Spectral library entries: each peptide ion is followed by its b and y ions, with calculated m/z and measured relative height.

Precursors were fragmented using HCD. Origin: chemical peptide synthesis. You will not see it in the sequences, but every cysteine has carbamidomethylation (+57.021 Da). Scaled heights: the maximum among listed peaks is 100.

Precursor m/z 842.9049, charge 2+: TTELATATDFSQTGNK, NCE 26
147.113 3 y1
203.103 14 b2
261.156 3 y2
318.177 10 y3
332.145 41 b3
419.225 17 y4
445.229 26 b4
516.266 25 b5
547.283 7 y5
585.275 1 y11++
617.314 12 b6
620.794 2 y12++
634.315 24 y6
677.336 3 y13++
688.351 7 b7
741.857 4 y14++
781.384 22 y7
789.399 4 b8
896.411 32 y8
904.426 3 b9
997.458 85 y9
1051.494 6 b10
1068.496 65 y10
1169.543 100 y11
1240.580 59 y12
1266.585 1 b12
1353.664 13 y13
1482.707 4 y14

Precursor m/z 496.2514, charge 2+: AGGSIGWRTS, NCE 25
106.050 1 y1
129.066 10 b2
186.087 9 b3
207.098 5 y2
273.119 26 b4
303.653 1 y5++
360.195 8 y6++
363.199 15 y3
386.203 11 b5
393.206 2 b8++
403.711 3 y7++
432.222 5 y8++
443.225 3 b6
443.730 4 b9++
460.733 4 y9++
549.278 18 y4
606.299 100 y5
629.304 1 b7
719.383 20 y6
785.405 3 b8
806.416 5 y7
863.437 7 y8
886.453 1 b9
920.458 4 y9

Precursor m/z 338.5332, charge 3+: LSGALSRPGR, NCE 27
175.119 4 y1
201.123 3 b2
286.667 2 y5++
329.193 6 y3
343.203 3 b7++
343.209 3 y6++
378.727 3 y7++
407.238 38 y8++
450.754 100 y9++
485.294 1 y4
572.326 3 y5

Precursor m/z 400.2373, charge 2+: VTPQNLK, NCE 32
147.113 9 y1
201.123 28 b2
260.197 3 y2
300.179 58 y5++
350.703 2 y6++
374.240 22 y3
502.298 13 y4
599.351 100 y5
700.399 8 y6

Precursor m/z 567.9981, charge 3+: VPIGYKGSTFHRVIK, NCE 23
147.113 26 y1
197.128 31 b2
260.197 6 y2
310.213 6 b3
326.716 4 y5++
522.801 9 y9++
530.297 5 b5
586.849 9 y10++
668.380 12 y11++
696.891 75 y12++
753.433 100 y13++
778.441 19 b14++
801.959 67 y14++

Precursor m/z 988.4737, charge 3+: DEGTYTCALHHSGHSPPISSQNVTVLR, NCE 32
175.119 10 y1
245.077 19 b2
288.203 3 y2
302.098 12 b3
387.271 2 y3
403.146 10 b4
488.319 7 y4
566.209 2 b5
587.388 4 y5
607.349 12 y11++
643.267 4 b11++
655.875 100 y12++
667.257 2 b6
699.391 1 y13++
701.430 6 y6
767.920 1 y14++
783.823 5 b14++
827.339 6 b15++
829.489 5 y7
839.947 3 y16++
875.866 4 b16++
898.325 2 b8
908.477 13 y17++
916.521 14 y8
977.006 10 y18++
1003.553 34 y9
1011.409 1 b9
1033.548 3 y19++
1069.067 6 y20++
1116.637 9 y10
1148.468 6 b10
1149.082 9 y21++
1199.606 13 y22++
1213.690 37 y11
1281.138 9 y23++
1285.527 3 b11
1310.743 58 y12
1331.661 1 y24++
1360.172 4 y25++
1372.559 2 b12
1397.775 17 y13
1429.580 4 b13
1534.834 2 y14
1566.639 3 b14
1591.855 4 y15
1653.671 5 b15
1678.887 4 y16
1815.946 2 y17

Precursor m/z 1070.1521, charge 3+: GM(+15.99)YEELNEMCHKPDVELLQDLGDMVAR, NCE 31
175.119 26 y1
205.064 57 b2
246.156 9 y2
345.224 8 y3
368.127 18 b3
476.265 79 y4
497.170 10 b4
591.292 5 y5
626.213 10 b5
648.313 62 y6
739.297 7 b6
761.397 100 y7
835.925 12 y15++
875.847 10 b14++
876.424 83 y8
899.972 20 y16++
968.501 12 y17++
989.903 8 b16++
1004.483 97 y9
1046.445 13 b17++
1048.517 15 y18++
1114.037 10 y19++
1117.567 69 y10
1178.558 12 y20++
1230.651 49 y11
1235.580 26 y21++
1292.122 18 y22++
1356.643 20 y23++
1359.694 29 y12
1421.164 13 y24++
1458.762 26 y13
1502.696 15 y25++
1670.842 74 y15

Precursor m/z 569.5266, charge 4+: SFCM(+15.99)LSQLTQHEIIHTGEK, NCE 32
147.113 85 y1
235.108 69 b2
333.177 27 y3
434.225 27 y4
532.280 75 y9++
571.283 29 y5
646.833 91 y11++
681.000 50 y17+++
684.367 69 y6
703.375 37 y12++
767.405 23 y13++
797.452 26 y7
810.921 100 y14++
867.463 79 y15++
926.494 31 y8
1063.553 21 y9